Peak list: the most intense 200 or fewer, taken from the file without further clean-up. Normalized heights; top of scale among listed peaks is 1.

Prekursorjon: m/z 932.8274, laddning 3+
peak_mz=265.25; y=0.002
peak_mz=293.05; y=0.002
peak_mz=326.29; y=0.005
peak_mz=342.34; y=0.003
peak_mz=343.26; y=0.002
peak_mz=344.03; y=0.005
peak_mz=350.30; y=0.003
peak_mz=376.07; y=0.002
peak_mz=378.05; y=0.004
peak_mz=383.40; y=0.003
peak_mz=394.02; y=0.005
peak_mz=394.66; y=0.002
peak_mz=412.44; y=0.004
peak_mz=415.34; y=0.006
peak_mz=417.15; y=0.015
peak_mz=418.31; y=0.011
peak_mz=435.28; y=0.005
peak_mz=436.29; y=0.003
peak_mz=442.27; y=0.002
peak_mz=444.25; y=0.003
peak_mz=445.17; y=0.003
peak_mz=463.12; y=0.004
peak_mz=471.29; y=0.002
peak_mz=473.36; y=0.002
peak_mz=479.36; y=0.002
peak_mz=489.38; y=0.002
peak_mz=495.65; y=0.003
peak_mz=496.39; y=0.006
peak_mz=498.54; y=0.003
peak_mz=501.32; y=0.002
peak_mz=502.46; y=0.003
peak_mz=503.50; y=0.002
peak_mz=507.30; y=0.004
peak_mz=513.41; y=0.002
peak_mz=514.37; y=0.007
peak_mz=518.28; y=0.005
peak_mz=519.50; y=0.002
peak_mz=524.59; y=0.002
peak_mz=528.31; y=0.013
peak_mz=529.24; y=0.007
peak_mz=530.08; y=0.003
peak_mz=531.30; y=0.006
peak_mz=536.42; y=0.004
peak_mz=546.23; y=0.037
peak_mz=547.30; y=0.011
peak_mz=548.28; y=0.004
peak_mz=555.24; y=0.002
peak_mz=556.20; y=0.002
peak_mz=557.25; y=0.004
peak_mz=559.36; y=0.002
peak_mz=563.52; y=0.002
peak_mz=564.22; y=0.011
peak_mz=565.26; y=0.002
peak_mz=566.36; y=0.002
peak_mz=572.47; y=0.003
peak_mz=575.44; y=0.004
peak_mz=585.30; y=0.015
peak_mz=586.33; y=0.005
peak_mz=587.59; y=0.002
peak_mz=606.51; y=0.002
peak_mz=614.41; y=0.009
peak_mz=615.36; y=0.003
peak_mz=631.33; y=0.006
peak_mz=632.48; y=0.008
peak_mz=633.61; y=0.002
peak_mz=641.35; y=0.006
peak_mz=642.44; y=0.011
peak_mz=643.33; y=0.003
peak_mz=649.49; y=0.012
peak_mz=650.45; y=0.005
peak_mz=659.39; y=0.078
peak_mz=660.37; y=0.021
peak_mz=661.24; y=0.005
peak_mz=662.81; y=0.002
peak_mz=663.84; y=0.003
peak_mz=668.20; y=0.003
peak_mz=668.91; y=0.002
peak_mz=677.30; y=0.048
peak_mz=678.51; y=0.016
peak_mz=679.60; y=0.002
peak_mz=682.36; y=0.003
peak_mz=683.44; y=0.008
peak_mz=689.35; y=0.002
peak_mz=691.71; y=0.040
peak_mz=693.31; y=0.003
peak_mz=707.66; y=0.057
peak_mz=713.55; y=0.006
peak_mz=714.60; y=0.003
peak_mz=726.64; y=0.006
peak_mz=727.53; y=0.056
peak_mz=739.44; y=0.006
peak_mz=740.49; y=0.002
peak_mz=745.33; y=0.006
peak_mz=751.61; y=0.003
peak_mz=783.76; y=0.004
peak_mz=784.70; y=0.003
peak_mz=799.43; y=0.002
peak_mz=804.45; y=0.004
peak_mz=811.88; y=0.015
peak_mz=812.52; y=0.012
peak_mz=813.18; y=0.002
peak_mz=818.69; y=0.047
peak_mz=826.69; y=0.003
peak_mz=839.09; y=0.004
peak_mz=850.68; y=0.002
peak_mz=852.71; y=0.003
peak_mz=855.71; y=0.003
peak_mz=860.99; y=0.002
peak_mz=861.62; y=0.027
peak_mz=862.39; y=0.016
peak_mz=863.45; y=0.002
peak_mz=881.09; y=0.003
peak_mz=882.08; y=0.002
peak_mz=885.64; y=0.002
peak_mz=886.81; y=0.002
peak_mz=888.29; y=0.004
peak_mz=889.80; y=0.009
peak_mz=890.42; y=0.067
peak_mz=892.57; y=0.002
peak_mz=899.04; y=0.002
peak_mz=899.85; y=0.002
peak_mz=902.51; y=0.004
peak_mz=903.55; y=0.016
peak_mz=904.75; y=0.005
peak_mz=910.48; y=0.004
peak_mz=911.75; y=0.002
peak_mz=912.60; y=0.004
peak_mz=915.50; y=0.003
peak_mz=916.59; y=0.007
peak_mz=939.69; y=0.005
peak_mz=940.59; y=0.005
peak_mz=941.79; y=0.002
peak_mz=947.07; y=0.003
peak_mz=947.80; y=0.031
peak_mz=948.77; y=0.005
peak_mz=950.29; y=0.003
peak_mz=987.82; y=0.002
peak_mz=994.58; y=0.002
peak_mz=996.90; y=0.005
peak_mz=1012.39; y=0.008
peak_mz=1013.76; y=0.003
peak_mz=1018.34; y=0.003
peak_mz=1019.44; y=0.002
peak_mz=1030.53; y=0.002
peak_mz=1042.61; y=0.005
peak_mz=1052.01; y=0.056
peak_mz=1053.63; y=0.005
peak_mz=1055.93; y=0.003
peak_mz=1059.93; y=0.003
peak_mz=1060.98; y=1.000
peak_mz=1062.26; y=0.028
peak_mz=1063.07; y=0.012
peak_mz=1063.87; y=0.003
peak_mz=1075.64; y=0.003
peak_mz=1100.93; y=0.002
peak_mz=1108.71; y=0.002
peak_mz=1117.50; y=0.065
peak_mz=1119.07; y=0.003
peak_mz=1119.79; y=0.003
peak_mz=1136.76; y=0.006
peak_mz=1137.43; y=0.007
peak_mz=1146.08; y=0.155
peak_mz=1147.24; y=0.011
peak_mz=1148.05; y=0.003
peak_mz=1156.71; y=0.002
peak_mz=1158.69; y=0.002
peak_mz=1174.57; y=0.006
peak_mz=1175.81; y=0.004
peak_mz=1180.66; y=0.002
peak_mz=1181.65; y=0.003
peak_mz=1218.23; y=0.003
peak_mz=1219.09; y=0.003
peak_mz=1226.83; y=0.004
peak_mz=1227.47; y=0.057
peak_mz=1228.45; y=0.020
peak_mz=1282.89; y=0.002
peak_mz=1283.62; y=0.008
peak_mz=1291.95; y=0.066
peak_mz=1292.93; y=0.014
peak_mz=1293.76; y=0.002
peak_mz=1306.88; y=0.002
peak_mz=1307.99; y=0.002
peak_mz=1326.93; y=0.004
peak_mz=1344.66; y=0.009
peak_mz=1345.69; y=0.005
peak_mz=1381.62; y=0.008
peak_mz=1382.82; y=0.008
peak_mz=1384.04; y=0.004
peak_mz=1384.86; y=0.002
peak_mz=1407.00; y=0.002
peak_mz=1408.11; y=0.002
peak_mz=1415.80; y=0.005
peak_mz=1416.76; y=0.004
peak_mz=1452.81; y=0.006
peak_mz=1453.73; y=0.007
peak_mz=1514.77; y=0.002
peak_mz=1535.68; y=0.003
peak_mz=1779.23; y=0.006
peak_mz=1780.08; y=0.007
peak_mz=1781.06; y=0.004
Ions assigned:
mz,ion
546.23,b5-H2O
547.30,b5-H2O M+1
659.39,b6-H2O
660.37,b6-H2O M+1
677.30,b6
691.71,y12²⁺
707.66,y20³⁺
818.69,y23³⁺
890.42,y17²⁺
947.80,y18²⁺
1060.98,y20²⁺
1117.50,y21²⁺
1146.08,y22²⁺ or b22-H2O²⁺
1227.47,y23²⁺
1291.95,y24²⁺
First choice: TIEYGLPEN[Deamidated]GVGIAPTQDNIKPEVLK
Conf.: tentative
Alternatives: TIEYGLPENGVGIAPTQDN[Deamidated]IKPEVLK - speculative; TIEYGLPENGVGIAPTQ[Deamidated]DNIKPEVLK - speculative
These differ only in where the modification sits.
Neutral mass: 2795.460 Da

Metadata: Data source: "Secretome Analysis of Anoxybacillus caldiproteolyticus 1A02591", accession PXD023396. Organism: Thermaerobacillus caldiproteolyticus. Digestion was done with trypsin. The spectra come from LTQ Orbitrap Elite, and fragmentation was by CID. Low-resolution MS/MS; allow 0.5 m/z on fragment masses.